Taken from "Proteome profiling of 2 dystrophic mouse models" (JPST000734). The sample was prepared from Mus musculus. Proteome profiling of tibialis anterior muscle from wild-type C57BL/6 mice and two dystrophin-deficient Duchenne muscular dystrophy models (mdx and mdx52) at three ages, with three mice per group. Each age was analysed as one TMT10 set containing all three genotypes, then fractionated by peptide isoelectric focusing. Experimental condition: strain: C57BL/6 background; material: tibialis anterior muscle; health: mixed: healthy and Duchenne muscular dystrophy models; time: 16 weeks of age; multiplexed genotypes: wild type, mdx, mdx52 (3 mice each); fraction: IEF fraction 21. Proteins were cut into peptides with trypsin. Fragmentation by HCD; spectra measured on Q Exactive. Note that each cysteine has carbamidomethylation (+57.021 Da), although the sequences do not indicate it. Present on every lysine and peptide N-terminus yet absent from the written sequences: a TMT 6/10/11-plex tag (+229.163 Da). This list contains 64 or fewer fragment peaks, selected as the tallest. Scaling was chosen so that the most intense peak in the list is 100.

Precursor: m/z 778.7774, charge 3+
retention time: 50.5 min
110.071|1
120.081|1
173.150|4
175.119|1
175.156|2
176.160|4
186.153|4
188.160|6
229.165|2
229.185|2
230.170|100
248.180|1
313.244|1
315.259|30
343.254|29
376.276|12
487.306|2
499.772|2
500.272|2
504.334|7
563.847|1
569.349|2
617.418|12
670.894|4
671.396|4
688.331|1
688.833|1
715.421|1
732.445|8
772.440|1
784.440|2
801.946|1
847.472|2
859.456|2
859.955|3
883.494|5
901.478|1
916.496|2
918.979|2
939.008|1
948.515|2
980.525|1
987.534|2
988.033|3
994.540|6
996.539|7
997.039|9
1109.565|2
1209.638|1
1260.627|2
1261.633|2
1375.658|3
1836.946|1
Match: IPEGE[+14.0157]KVDFDDIQK 85%
Mods: methylation on E5 | Elemental formula: C97[13C]12H175N20[15N]3O32 | Theoretical neutral mass: 2333.3087 Da | Share of listed intensity explained: 83% | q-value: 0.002 | Neutral mass: 2333.310 Da | Stretches of unproven order: P2-E3, G4-K6
Labelled peaks:
230.170  cleaved tag
315.259  a_1
343.254  b_1
376.276  y_1
617.418  y_3
997.039  y_13(2+) isotope
732.445  y_4
996.539  y_13(2+)
504.334  y_2
994.540  y_6
883.494  y_11(2+)
671.396  b_8(2+) isotope
670.894  b_8(2+)
859.955  b_11(2+) isotope
988.033  y_13-17(2+)
784.440  internal PEGE[+14.0157]K
1109.565  y_7
987.534  y_13-18(2+)
487.306  y_2-17
859.456  b_11(2+)
569.349  b_3
847.472  y_5
120.081  Imm-F
563.847  b_6(2+)
801.946  b_10(2+)
715.421  y_4-17
939.008  y_12-18(2+)